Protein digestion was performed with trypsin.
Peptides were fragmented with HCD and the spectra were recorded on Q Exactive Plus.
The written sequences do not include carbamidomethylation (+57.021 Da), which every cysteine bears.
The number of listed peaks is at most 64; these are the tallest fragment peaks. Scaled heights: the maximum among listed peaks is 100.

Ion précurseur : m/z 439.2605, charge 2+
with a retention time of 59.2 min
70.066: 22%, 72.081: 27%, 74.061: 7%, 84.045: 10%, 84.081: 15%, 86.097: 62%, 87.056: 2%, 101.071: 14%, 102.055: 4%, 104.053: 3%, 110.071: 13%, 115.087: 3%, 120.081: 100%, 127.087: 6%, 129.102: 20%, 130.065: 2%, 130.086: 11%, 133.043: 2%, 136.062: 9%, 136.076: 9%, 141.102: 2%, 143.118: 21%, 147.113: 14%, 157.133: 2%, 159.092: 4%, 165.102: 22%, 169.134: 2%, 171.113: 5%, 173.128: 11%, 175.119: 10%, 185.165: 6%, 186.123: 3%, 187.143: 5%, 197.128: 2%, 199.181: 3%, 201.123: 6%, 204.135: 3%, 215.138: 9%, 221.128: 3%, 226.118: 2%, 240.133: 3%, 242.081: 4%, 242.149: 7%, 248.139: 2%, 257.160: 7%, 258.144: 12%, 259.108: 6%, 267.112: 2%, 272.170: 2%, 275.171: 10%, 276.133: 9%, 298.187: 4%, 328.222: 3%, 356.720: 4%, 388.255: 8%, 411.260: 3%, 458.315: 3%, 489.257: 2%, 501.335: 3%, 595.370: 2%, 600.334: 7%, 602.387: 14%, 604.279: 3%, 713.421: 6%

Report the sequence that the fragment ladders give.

Precursor at m/z 439.2605 and 2+, hence neutral mass 876.506 Da.

y ions in order from the C-terminus, measured from water plus a proton (19.018):
y1 147.113: +128.095 = K
y2 275.171: +128.058 = Q
y3 388.255: +113.084 = L/I
y4 501.335: +113.080 = L/I
y5 602.387: +101.052 = T
The whole peptide (MH+) lies 275.13 above the last y ion, matching possibly F + Q, or K + M(+15.99)

The steps fix [gap 275.13]TLLQK, where a mass stands for residues that they leave open. L stands for leucine or isoleucine, which have the same mass.

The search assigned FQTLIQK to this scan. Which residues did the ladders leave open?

Gap 275.13 -> FQ (275.127)
Total: 876.507 Da calculated, 876.506 Da from the precursor.

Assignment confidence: 90%
Runners-up: FQTLLQK (5%)
Explained peaks, taking the likeliest candidate:
147.113: y1 +K
275.171: y2 +Q
388.255: y3 +I
501.335: y4 +L
602.387: y5 +T
276.133: b2 +FQ
129.102: y1-H2O
130.086: y1-NH3
257.160: y2-H2O
258.144: y2-NH3
713.421: y6-NH3
356.720: y6-H2O++
259.108: b2-NH3
248.139: a2
187.143: internal-TL-CO
197.128: internal-TL-H2O
215.138: internal-TL
242.149: internal-IQ
328.222: internal-TLI
74.061: imm T
84.045: imm Q-NH3
84.081: imm K-NH3
86.097: imm L/I
101.071: imm Q
120.081: imm F